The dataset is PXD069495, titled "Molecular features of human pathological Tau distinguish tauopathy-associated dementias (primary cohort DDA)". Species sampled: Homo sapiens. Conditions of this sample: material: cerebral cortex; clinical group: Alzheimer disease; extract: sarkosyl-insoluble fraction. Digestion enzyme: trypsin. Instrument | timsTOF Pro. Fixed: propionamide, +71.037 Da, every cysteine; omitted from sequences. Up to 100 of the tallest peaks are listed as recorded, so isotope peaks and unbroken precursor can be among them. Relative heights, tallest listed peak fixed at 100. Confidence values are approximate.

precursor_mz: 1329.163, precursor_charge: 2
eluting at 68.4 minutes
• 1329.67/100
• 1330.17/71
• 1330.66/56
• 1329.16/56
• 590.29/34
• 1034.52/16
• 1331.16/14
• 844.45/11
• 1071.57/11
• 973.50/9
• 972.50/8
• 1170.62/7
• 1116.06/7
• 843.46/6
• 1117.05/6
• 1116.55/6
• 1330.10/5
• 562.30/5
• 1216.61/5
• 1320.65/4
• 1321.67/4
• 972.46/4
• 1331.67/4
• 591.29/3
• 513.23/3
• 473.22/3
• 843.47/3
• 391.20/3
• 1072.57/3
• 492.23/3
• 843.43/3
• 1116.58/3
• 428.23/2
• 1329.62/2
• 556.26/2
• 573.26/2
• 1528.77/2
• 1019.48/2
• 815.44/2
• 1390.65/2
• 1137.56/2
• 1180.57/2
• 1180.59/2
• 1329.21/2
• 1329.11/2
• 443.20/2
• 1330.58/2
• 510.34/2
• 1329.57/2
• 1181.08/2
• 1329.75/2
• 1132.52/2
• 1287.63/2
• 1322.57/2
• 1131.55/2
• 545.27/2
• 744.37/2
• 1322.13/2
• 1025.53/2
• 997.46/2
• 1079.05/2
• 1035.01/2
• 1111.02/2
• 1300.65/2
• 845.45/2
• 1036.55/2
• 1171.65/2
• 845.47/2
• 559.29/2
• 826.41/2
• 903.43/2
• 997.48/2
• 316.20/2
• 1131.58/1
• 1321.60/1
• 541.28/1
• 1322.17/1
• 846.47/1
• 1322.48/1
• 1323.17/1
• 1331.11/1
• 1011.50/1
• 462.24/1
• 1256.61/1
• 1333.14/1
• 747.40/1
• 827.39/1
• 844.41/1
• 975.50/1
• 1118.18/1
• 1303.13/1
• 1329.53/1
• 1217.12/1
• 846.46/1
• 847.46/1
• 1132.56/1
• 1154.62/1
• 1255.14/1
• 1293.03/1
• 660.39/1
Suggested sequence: VQAQYPGVCINNEVVEPSAEQIAK, probability 90%
Mods: only the fixed ones
Calculated mass: 2656.3167 Da
Source protein: Histamine N-methyltransferase (HNMT, P50135)
Residues: 74-97
Measured neutral mass: 2656.311 Da
Annotation: 513.23 -> internal PSAEQ, 541.28 -> internal PGVCI, 562.30 -> a5, 573.26 -> b5-NH3, 590.29 -> b5, 591.29 -> b5 isotope, 744.37 -> b7, 815.44 -> a8, 826.41 -> b8-NH3, 843.43 -> b8, 843.46 -> y8, 972.50 -> y9, 973.50 -> y9 isotope, 1025.53 -> y19-H2O^2+, 1034.52 -> y19^2+, 1071.57 -> y10, 1116.06 -> y20^2+, 1116.55 -> y20^2+ isotope, 1117.05 -> y20^2+ 2nd isotope, 1170.62 -> y11, 1320.65 -> parent-NH3^2+, 1329.16 -> parent^2+